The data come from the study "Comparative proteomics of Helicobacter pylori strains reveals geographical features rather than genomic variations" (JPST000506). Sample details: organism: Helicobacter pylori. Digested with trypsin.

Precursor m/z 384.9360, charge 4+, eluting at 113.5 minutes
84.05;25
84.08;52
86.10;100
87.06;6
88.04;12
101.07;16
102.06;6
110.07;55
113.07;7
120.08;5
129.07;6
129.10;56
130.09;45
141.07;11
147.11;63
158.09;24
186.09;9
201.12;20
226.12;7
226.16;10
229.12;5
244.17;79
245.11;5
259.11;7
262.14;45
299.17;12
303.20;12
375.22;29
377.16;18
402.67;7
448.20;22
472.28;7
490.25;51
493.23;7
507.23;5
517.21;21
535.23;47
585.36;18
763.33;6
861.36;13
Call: GADHSAQHGMELGVK (90%)
Chemical formula: C63H101N21O22S; Theoretical neutral mass: 1535.7151 Da; Error: -0.1 ppm; Explained intensity: 49%; Order not fixed by the main ion series: G1-A2, D3-H8, M10-L12, G13-V14
Ions assigned:
84.05;25 immonium E-H2O
84.08;52 immonium K-NH3
86.10;100 immonium L/I
87.06;6 ?
88.04;12 immonium D
101.07;16 a2
102.06;6 immonium E
110.07;55 immonium H
113.07;7 ?
120.08;5 ?
129.07;6 b2
129.10;56 y1-H2O
130.09;45 y1-NH3
141.07;11 ?
147.11;63 y1
158.09;24 ?
186.09;9 ?
201.12;20 ?
226.12;7 ?
226.16;10 ?
229.12;5 ?
244.17;79 ?
245.11;5 ?
259.11;7 ?
262.14;45 ?
299.17;12 ?
303.20;12 y3
375.22;29 ?
377.16;18 ?
402.67;7 b8++
448.20;22 ?
472.28;7 ?
490.25;51 ?
493.23;7 ?
507.23;5 ?
517.21;21 ?
535.23;47 ?
585.36;18 ?
763.33;6 ?
861.36;13 b9